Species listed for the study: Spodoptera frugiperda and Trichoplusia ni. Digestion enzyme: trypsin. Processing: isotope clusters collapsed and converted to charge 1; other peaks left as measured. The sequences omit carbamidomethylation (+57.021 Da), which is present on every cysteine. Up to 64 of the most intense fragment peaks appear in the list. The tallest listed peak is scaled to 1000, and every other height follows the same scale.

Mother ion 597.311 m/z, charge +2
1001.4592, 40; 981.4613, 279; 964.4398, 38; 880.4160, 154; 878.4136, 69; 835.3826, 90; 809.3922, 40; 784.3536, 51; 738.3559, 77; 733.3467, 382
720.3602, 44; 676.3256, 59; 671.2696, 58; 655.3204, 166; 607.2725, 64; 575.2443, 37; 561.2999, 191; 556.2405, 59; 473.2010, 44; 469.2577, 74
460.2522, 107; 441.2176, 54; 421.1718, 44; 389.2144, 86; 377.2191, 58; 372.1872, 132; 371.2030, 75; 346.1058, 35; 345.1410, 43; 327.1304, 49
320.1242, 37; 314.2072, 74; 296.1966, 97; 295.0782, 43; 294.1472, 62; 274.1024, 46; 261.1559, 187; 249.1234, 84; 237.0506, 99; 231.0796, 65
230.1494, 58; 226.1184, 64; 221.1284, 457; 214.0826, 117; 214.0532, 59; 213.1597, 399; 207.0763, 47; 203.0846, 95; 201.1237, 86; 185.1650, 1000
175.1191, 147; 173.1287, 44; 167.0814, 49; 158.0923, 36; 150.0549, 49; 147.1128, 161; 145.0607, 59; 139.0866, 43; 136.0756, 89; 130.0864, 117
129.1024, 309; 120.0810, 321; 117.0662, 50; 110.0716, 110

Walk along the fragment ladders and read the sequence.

The uncharged mass of the precursor at m/z 597.311 (2+) is 1192.607 Da.

y ions: C-terminus first, starting mass water plus a proton (19.018):
y1 147.1128: +128.0950 = K
y2 261.1559: +114.0431 = N
y3 389.2144: +128.0585 = Q
y4 460.2522: +71.0378 = A
y5 561.2999: +101.0477 = T
y6 676.3256: +115.0257 = D
y7 733.3467: +57.0211 = G
y8 880.4160: +147.0693 = F
y9 981.4613: +101.0453 = T
From the final y ion to the whole peptide (MH+): 212.15 = possibly L/I + V (order not shown)

b series, N-terminal residue first, counted from a proton (1.007):
b2 213.1597: +212.1524 = possibly L/I + V (order not shown)
b3 314.2072: +101.0475 = T

These steps get as far as (212.1524 Da)TFGDTAQNK, leaving the gaps open.

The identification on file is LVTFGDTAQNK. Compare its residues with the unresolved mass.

Gap 212.1524 -> LV (212.152)
Total: 1192.609 Da calculated, 1192.607 Da from the precursor.

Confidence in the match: 0.99
Interpreted peaks: 147.1128 (y1); 261.1559 (y2); 389.2144 (y3); 460.2522 (y4); 561.2999 (y5); 676.3256 (y6); 733.3467 (y7); 880.4160 (y8); 981.4613 (y9); 213.1597 (b2); 314.2072 (b3); 129.1024 (y1-18); 130.0864 (y1-17); 371.2030 (y3-18); 372.1872 (y3-17); 964.4398 (y9-17); 296.1966 (b3-18); 185.1650 (a2); 173.1287 (internal-VT-28); 201.1237 (internal-VT); 221.1284 (internal-TF-28); 249.1234 (internal-TF); 274.1024 (internal-GDT); 320.1242 (internal-FGD); 345.1410 (internal-GDTA); 421.1718 (internal-TFGD); 120.0810 (immonium F)